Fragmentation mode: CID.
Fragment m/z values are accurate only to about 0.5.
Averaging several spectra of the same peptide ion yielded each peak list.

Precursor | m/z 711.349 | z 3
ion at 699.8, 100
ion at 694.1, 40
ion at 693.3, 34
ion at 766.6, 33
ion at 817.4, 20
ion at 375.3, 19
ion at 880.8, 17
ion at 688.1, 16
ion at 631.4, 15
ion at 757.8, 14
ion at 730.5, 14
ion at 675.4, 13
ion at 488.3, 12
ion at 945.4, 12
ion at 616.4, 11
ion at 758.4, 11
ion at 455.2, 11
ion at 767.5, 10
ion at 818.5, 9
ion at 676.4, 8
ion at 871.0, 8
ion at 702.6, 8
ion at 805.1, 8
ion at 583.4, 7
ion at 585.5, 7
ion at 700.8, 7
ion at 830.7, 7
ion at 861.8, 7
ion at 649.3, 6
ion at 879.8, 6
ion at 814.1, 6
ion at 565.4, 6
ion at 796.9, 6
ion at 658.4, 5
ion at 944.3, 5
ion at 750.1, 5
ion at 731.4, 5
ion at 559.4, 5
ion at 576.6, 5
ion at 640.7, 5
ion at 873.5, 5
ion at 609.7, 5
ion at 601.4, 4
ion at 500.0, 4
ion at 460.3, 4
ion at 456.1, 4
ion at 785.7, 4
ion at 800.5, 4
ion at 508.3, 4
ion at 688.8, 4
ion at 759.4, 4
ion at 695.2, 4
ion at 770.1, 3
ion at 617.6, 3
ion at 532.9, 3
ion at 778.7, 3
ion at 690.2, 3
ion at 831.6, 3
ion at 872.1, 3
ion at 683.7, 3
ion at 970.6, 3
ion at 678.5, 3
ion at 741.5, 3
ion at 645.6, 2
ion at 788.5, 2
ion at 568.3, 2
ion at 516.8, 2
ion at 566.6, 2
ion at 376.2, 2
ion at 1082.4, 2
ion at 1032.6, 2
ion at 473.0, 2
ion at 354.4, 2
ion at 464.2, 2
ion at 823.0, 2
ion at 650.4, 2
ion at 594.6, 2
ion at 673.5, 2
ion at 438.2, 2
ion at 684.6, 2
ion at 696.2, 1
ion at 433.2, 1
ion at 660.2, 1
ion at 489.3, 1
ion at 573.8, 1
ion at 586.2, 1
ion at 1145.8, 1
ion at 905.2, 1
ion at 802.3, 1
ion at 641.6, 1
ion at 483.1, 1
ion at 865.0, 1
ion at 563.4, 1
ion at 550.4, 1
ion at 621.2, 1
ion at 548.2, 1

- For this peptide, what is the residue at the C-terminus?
  Arginine, R.

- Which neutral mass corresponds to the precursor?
  It is 2131.025 Da, since (m/z − 1.00728) × 3 gives that value.

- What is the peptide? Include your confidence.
  ENQTKPSNSNSQSNGAISIR
Probability: 99%

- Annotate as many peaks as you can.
  m/z 375.3: y3
m/z 488.3: y4
m/z 559.4: y5
m/z 616.4: y6
m/z 730.5: y7
m/z 817.4: y8
m/z 1032.6: y10
m/z 516.8: y10^2
m/z 766.6: y15^2
m/z 880.8: y17^2
m/z 601.4: b5
m/z 455.2: b4-H2O
m/z 693.3: b13-H2O^2 or b13-NH3^2
m/z 945.4: y9 or y18^2
m/z 376.2: y3 13C
m/z 489.3: y4 13C
m/z 731.4: y7 13C
m/z 818.5: y8 13C

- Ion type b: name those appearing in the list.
  b5.